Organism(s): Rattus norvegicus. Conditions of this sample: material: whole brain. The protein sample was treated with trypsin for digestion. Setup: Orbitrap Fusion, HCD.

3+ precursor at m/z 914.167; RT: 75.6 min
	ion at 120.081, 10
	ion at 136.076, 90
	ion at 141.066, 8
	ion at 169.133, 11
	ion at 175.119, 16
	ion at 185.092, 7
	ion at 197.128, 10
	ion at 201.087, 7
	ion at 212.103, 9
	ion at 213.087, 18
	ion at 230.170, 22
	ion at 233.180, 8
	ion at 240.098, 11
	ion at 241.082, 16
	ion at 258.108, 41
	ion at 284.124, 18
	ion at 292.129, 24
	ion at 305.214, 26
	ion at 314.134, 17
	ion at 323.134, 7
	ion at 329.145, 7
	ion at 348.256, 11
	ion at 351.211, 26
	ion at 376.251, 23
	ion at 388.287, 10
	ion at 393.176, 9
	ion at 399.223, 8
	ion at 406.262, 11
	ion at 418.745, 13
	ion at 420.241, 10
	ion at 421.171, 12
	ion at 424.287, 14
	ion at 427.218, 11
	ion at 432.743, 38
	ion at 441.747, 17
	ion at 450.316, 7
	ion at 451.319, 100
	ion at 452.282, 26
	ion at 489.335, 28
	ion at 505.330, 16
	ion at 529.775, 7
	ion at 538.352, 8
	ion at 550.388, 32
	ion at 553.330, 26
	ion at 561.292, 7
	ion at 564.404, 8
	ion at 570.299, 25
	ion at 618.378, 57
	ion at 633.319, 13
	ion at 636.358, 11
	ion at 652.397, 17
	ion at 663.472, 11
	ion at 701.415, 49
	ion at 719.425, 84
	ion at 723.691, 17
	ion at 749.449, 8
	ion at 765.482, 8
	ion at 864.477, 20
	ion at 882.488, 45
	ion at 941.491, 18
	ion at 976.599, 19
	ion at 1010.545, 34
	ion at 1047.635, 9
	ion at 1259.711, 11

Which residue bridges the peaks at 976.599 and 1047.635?
Peak-to-peak difference 71.036; matches alanine (A), residue mass 71.037.

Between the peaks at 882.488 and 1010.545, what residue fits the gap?
The residue mass of glutamine (Q) is 128.059, which matches the gap of 128.057.

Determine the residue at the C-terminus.
It is lysine (K).

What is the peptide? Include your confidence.
(+304.21)-AIETYQEAASLPDAPTDLVK(+304.21), 0.99

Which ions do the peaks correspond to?
ion	m/z
y1	451.319
Imm-Y	136.076
b4	719.425
b3	618.378
b4-H2O	701.415
b5	882.488
int(QE)	258.108
b6	1010.545
y2	550.388
b2	489.335
intact tag	305.214
int(YQ)	292.129
b1	376.251
b5-H2O	864.477
y6	976.599
int(PD)	213.087
int(PDA)	284.124
int(PTD)	314.134
int(YQE)	421.171
a1	348.256
y3	663.472
int(QE-H2O)	240.098
y9	1259.711
int(PTDL)	427.218
int(TYQ)	393.176
y7	1047.635
int(QEA)	329.145
int(PD-CO)	185.092
int(EA)	201.087

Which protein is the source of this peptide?
Aspartate-beta-hydroxylase (Asph, A0ABK0M848), residues 395 to 414 (other genes whose proteins hold it: 1).

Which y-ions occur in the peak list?
y1, y2, y3, y6, y7 and y9.